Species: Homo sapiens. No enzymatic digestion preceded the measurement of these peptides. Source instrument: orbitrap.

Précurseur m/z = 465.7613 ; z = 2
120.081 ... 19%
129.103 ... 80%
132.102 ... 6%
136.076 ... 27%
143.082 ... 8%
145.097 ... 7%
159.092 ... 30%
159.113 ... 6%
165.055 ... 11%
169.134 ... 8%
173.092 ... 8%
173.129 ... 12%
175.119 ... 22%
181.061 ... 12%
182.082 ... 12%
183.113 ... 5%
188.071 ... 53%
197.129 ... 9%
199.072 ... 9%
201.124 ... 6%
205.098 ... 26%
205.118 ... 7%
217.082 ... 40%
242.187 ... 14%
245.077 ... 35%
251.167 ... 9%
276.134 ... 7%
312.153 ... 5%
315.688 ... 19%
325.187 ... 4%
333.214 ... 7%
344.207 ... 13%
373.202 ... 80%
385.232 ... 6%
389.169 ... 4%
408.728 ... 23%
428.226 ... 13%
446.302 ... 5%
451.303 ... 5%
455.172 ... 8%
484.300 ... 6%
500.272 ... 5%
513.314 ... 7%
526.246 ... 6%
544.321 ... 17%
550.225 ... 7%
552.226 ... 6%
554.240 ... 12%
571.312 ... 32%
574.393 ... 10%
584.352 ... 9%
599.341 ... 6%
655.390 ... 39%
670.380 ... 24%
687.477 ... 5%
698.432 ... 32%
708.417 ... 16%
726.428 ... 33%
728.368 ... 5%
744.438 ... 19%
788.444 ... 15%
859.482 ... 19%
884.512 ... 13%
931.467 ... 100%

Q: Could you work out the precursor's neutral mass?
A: A neutral mass of 929.508 Da follows from (m/z − 1.00728) × 2.

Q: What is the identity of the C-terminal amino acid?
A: Tryptophan, symbol W.

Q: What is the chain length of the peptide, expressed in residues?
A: It has 8 residues.

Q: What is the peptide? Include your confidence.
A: AAERVKAW
Estimated probability: 99%

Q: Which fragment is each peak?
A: 143.082 b2; 159.092 imm W; 205.098 y1; 276.134 y2; 428.226 b4; 655.390 b6; 698.432 a7; 708.417 b7-H2O; 726.428 b7; 788.444 y6; 859.482 y7